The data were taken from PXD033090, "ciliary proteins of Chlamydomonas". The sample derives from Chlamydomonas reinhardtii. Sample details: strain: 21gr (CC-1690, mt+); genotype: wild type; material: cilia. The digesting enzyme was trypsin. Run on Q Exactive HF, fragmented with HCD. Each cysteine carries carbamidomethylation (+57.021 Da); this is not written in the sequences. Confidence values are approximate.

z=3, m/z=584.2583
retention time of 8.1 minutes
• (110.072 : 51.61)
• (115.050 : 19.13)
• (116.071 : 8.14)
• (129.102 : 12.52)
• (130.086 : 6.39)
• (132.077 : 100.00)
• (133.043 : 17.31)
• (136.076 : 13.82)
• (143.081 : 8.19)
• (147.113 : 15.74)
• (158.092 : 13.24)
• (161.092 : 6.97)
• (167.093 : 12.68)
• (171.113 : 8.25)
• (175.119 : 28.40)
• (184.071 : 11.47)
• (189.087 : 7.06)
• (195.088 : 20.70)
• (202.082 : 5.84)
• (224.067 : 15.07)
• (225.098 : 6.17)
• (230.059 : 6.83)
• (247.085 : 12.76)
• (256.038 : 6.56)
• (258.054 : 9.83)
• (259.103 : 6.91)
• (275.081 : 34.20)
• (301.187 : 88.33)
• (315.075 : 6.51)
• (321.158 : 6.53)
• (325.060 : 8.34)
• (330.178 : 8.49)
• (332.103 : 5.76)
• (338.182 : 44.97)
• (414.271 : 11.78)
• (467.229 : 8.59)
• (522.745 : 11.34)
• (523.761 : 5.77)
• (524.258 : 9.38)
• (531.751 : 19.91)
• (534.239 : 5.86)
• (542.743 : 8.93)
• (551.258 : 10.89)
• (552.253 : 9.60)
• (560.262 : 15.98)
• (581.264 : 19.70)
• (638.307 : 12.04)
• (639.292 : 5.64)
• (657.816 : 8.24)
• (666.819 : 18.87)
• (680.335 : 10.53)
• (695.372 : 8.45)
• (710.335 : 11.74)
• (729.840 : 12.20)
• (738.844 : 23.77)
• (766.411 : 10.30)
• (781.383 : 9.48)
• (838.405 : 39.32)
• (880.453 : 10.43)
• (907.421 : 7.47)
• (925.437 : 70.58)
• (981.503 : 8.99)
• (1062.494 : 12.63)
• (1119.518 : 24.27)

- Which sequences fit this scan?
  NCGSGGVGHSGTVNEYR 99%

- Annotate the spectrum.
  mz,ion
925.44,y8
110.07,immonium H
338.18,y2
838.41,y7
275.08,b2
175.12,y1
1119.52,y10
738.84,y15^2
195.09,int. GH
531.75,y9^2
581.26,y4
115.05,int. GG
666.82,y13^2
133.04,immonium C(cam)
560.26,y10^2
136.08,immonium Y
158.09,y1-NH3
247.09,a2
167.09,int. GH-CO
1062.49,y9
729.84,y15-H2O^2
638.31,y12^2
710.34,y14^2
184.07,int. GSG-H2O
522.75,y9-H2O^2
551.26,y10-H2O^2
680.34,y5
258.05,b2-NH3
781.38,y6
467.23,y3
657.82,y13-H2O^2
907.42,y8-H2O
259.10,int. GSGG
321.16,y2-NH3
315.08,b3-NH3
225.10,int. HS
202.08,int. GSG
332.10,b3